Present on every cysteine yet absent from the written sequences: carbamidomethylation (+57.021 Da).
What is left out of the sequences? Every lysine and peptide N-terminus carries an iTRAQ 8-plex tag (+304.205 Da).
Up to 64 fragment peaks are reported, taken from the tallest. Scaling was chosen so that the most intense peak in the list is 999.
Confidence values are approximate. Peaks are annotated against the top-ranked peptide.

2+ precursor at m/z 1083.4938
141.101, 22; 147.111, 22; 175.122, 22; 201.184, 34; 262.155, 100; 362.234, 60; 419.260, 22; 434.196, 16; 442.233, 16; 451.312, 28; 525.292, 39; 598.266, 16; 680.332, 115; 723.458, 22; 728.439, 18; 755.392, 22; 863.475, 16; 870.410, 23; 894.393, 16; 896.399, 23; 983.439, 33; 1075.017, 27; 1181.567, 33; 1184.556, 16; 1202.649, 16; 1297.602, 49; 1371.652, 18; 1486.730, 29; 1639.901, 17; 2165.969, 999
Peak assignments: 262.155 is y2, 434.196 is y4, 680.332 is y6, 896.399 is y8, 983.439 is y9, 1181.567 is y11, 362.234 is b1, 525.292 is b2, 755.392 is b4, 870.410 is b5, 1371.652 is b10, 894.393 is y16-NH3++, 1075.017 is prec-NH3++
Hits:
* GYTEDDVVSTDFVGDSR, firm, 99%
Modified residues: only the fixed ones | Chemical formula: C85[13C]7H140N23[15N]O36 | Calculated mass: 2165.0067 Da | Precursor mass error: -15.5 ppm | Matched intensity: 28% | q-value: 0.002 | Precursor neutral mass: 2164.973 Da | Specificity: one end was not made by the enzyme | Residues whose order the peaks leave open: T3-E4, F12-V13, G14-D15, S16-R17

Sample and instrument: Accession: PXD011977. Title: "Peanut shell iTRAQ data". This one is from Arachis hypogaea. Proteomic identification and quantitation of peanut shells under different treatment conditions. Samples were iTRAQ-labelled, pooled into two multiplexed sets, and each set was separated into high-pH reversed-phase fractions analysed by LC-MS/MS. The digest was prepared with trypsin. The instrument used was TripleTOF 5600.